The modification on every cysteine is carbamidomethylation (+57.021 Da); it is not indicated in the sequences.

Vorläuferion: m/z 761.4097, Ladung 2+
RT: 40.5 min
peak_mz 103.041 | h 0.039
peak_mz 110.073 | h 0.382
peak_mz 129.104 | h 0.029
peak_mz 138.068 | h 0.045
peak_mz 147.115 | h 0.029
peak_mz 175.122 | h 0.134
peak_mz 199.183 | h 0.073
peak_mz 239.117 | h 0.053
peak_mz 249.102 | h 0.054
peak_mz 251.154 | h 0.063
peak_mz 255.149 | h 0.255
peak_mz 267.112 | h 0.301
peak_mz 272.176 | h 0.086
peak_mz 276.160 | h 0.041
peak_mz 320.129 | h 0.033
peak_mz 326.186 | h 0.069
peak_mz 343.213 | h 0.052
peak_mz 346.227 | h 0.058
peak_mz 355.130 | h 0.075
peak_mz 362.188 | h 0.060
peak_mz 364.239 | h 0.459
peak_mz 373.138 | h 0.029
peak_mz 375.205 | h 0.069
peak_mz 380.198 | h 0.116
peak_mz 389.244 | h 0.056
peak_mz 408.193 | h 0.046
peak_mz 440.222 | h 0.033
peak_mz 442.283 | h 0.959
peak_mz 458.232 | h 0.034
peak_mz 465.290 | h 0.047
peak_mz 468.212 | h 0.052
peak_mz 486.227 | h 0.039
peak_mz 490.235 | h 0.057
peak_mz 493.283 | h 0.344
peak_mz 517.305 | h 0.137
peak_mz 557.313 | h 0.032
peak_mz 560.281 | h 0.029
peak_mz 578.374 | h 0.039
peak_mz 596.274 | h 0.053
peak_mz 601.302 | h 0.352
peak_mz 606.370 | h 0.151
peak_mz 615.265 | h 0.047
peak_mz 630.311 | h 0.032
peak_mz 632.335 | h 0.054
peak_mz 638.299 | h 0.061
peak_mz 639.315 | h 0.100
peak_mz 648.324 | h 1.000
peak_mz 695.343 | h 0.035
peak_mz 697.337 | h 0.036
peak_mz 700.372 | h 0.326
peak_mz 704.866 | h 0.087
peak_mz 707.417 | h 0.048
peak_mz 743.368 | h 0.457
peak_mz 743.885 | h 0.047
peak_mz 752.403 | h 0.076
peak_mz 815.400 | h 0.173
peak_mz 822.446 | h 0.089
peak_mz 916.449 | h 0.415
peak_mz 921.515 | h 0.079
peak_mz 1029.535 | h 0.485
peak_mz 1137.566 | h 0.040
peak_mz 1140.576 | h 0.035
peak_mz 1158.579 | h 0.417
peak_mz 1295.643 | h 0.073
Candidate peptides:
#1 LLHELTDVPEAER: 99%
Modified residues: none; Share of listed intensity explained: 66%; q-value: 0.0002; Protein: Multifunctional fusion protein (rph, A0A7Z8G3C2); Residues: 354-366; Organism: Carnobacterium divergens; Observed mass: 1520.805 Da; Stretches of unproven order: P9-E10, A11-E12
Ion assignments:
- y1, 175.122
- y3, 375.205
- y5, 601.302
- y6, 700.372
- y7, 815.400
- y8, 916.449
- y9, 1029.535
- y10, 1158.579
- y11, 1295.643
- y11^2, 648.324
- y12^2, 704.866
- b3, 364.239
- b4, 493.283
- b5, 606.370
- b6, 707.417
- b7, 822.446
- b8, 921.515
- y10-H2O, 1140.576
- y11-H2O^2, 639.315
- b3-H2O, 346.227
- a2, 199.183
- a4, 465.290
- a5, 578.374
- parent-H2O^2, 752.403
- HE-CO internal, 239.117
- HE-H2O internal, 249.102
- LH internal, 251.154
- HE internal, 267.112
- LHE-H2O internal, 362.188
- LHE internal, 380.198
- imm(H), 110.073

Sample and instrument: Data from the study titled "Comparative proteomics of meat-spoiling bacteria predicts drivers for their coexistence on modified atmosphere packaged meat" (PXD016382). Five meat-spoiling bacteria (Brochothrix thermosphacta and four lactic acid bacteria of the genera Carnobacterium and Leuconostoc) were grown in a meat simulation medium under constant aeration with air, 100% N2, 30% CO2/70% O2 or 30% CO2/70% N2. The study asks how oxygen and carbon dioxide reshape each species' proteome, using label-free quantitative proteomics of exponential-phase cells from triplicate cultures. Recorded for this sample: material: bacterial cells; medium: meat simulation medium; time: exponential growth phase. Proteolytic enzyme: trypsin. Acquired on Q Exactive HF-X with HCD.